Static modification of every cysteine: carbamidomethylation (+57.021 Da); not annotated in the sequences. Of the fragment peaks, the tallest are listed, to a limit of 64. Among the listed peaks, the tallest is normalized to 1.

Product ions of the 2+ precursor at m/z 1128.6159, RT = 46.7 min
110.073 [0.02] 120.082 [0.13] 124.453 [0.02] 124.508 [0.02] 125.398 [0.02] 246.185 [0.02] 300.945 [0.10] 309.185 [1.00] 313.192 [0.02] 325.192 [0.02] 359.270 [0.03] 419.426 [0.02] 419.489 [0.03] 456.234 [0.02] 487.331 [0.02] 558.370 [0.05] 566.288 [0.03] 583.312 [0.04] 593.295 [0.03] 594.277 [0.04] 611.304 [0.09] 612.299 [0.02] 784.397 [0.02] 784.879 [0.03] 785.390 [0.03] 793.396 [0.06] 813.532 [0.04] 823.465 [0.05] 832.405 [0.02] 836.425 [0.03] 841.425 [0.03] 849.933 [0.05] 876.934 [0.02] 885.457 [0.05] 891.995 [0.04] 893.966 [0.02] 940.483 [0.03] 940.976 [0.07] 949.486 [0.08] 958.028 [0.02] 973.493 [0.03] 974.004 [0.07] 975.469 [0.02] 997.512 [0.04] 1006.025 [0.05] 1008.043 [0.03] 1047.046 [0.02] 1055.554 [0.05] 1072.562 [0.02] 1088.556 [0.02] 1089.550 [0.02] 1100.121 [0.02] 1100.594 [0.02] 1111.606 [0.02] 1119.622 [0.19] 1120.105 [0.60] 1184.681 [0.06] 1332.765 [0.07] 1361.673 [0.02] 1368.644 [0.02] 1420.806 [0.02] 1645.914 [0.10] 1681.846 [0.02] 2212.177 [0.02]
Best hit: QITMHPGAHVGAGADAAIAQIVK (high, 99%)
Molecular formula: C98H162N30O29S; Calculated mass: 2255.1845 Da; Matched intensity: 49%; Cleavages seen: 12 of 22; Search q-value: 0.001; Source protein: Probable endonuclease 4 (nfo, A0AAW9K0E1); Protein positions: 106-128; Species: Carnobacterium maltaromaticum; Order taken from the database: Q1-I2, T3-M4, P6-A8, H9-V10, G11-D15
Marked peaks:
* 110.073 = immonium H
* 246.185 = y2
* 313.192 = int. IAQ
* 325.192 = b3-H2O
* 359.270 = y3
* 456.234 = b4-H2O
* 487.331 = y4
* 558.370 = y5
* 583.312 = a5
* 593.295 = b5-H2O
* 594.277 = b5-NH3
* 611.304 = b5
* 784.879 = b17-NH3++
* 793.396 = b17++
* 813.532 = y8
* 823.465 = y18++
* 836.425 = b8
* 841.425 = b18-NH3++
* 849.933 = b18++
* 876.934 = b19-NH3++
* 885.457 = b19++
* 891.995 = y19++
* 940.483 = b20-H2O++
* 940.976 = b20-NH3++
* 949.486 = b20++
* 997.512 = b21-NH3++
* 1006.025 = b21++
* 1008.043 = y21++
* 1047.046 = b22-NH3++
* 1055.554 = b22++
* 1120.105 = precursor-NH3++
* 1184.681 = y13
* 1420.806 = y15
* 1645.914 = y18
* 1681.846 = b18-NH3

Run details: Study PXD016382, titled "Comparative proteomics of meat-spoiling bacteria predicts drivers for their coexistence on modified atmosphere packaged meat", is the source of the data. Recorded for this sample: material: bacterial cells; medium: meat simulation medium; time: exponential growth phase. Digested with trypsin. Spectra were recorded on Q Exactive HF-X using HCD fragmentation.